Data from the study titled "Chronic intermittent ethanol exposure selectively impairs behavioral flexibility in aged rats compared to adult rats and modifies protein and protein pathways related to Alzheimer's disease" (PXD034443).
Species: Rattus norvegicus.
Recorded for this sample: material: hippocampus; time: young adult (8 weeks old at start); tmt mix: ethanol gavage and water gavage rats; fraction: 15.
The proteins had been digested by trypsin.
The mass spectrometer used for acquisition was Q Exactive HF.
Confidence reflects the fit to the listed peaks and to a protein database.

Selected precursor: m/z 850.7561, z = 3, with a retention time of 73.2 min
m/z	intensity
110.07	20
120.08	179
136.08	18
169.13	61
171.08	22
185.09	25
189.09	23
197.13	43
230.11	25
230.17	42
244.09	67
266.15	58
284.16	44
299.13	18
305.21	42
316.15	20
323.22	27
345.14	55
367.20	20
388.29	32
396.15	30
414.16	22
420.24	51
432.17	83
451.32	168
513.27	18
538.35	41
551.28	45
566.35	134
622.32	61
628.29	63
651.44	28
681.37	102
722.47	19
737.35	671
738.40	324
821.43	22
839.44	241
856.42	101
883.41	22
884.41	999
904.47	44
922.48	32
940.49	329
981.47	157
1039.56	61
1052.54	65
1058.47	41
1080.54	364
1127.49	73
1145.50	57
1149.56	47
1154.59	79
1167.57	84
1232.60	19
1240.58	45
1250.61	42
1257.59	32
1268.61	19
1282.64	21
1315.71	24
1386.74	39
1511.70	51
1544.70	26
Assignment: [TMTpro]-DMADFPVSTQDVTTGDDK[TMTpro] 99%
Modified residues: a TMTpro tag on the N-terminus and a TMTpro tag on K18 | Molecular formula: C96[13C]14H174N22[15N]4O40S | Mass error: +0.5 ppm | Bond coverage: 17 of 17 | Taxon: Rattus norvegicus | Precursor neutral mass: 2549.246 Da
Peaks accounted for:
110.07	20	n/a
120.08	179	imm(F)
136.08	18	n/a
169.13	61	internal PV-CO
171.08	22	internal ST-H2O
185.09	25	n/a
189.09	23	internal ST
197.13	43	internal PV
230.11	25	internal TQ
230.17	42	n/a
244.09	67	internal QD
266.15	58	internal PVS-H2O
284.16	44	internal PVS
299.13	18	n/a
305.21	42	tag ion
316.15	20	n/a
323.22	27	n/a
345.14	55	internal TQD
367.20	20	n/a
388.29	32	n/a
396.15	30	n/a
414.16	22	n/a
420.24	51	b1
432.17	83	internal STQD
451.32	168	y1
513.27	18	internal PVSTQ
538.35	41	n/a
551.28	45	b2
566.35	134	y2
622.32	61	b3
628.29	63	internal PVSTQD
651.44	28	n/a
681.37	102	y3
722.47	19	n/a
737.35	671	b4
738.40	324	y4
821.43	22	y5-H2O
839.44	241	y5
856.42	101	a5
883.41	22	n/a
884.41	999	b5
904.47	44	n/a
922.48	32	y6-H2O
940.49	329	y6
981.47	157	b6
1039.56	61	y7
1052.54	65	a7
1058.47	41	n/a
1080.54	364	b7
1127.49	73	n/a
1145.50	57	n/a
1149.56	47	b8-H2O
1154.59	79	y8
1167.57	84	b8
1232.60	19	n/a
1240.58	45	n/a
1250.61	42	b9-H2O
1257.59	32	n/a
1268.61	19	b9
1282.64	21	y9
1315.71	24	n/a
1386.74	39	n/a
1511.70	51	b11
1544.70	26	n/a